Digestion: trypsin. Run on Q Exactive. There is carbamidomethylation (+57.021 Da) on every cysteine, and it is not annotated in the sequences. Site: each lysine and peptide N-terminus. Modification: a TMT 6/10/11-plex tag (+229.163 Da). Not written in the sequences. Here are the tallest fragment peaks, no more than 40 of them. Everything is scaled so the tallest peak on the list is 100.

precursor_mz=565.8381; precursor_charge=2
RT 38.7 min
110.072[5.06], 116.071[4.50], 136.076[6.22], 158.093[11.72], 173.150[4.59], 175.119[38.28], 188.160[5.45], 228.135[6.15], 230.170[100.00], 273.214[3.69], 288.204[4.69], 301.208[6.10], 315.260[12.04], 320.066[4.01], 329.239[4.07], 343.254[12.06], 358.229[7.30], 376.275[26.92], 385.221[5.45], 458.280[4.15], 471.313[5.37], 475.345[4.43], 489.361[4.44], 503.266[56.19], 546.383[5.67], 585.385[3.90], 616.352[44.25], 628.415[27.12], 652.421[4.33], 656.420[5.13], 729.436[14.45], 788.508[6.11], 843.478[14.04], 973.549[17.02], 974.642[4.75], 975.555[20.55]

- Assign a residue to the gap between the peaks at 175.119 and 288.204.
  The separation is 113.085, consistent with leucine or isoleucine (L/I) at residue mass 113.084.

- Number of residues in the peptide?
  8 residues long.

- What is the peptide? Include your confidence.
  - ASDLLNLR - near certain, 99%

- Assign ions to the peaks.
  y1-17 158.09
y1 175.12
int LN 228.14
intact tag 230.17
a1 273.21
y2 288.20
b1 301.21
y3-17 385.22
b3 503.27
b4 616.35
y5 628.42
b5 729.44
b6 843.48

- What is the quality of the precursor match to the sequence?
  The theoretical m/z is 565.8402, which gives an error of -3.7 ppm.

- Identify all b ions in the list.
  b1, b3, b4, b5 and b6.

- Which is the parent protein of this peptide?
  transketolase (tktb, Q6PHI8), residues 93 to 100.

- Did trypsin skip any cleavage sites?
  It has none.